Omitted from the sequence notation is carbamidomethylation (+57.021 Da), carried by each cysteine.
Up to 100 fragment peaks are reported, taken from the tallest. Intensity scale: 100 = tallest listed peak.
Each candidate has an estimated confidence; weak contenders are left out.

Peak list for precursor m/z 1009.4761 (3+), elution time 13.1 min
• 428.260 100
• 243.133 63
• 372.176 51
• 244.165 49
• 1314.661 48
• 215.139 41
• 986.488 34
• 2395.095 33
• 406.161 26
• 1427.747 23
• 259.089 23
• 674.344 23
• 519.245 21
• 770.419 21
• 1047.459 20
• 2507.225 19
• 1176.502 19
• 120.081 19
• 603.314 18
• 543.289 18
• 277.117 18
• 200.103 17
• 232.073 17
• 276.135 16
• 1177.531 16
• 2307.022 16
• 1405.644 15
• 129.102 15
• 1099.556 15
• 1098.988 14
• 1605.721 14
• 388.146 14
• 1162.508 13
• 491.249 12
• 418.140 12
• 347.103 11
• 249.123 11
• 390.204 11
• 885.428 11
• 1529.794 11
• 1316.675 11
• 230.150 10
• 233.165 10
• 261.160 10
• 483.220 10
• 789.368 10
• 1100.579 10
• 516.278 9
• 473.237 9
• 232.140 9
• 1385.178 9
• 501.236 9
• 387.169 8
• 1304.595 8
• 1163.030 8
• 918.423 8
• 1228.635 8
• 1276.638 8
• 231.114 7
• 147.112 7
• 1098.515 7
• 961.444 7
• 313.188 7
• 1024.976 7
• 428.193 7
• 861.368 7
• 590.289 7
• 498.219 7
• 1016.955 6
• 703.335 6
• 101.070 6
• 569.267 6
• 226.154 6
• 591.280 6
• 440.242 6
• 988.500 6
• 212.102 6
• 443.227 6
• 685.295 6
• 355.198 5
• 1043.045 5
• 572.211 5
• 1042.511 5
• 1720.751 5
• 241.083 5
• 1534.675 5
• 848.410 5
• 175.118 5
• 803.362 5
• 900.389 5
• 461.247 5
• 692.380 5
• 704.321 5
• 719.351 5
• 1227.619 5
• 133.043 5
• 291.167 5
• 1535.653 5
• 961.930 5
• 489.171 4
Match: IEEFLAQFQSLDAETKEEEDASGSQPK (0.99)
Modifications: none | Calculated monoisotopic mass: 3025.4040 Da | Mass error: +0.8 ppm | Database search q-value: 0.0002 | Observed mass: 3025.406 Da | Order taken from the database: I1-E2, Q9-L11, G23-Q25
Labelled peaks: 101.070 is imm Q; 120.081 is imm F; 129.102 is y1-H2O; 147.112 is y1; 215.139 is a2; 226.154 is y2-H2O; 243.133 is b2; 244.165 is y2; 313.188 is LAQ internal; 355.198 is y3-NH3; 372.176 is b3; 390.204 is EFL internal; 406.161 is EEF internal; 491.249 is a4; 501.236 is b4-H2O; 516.278 is y5; 519.245 is b4; 603.314 is y6; 674.344 is y7; 703.335 is y13++; 789.368 is y8; 803.362 is y15++; 900.389 is y9-H2O; 918.423 is y9; 1024.976 is y19++; 1047.459 is y10; 1098.515 is y20++; 1162.508 is y21++; 1176.502 is y11; 1304.595 is y12; 1405.644 is y13; 1534.675 is y14; 1605.721 is y15; 1720.751 is y16; 2307.022 is y21-NH3; 2395.095 is y22

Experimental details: Conditions of this sample: material: cells. The protease here was trypsin. Acquisition instrument: Orbitrap Fusion Lumos.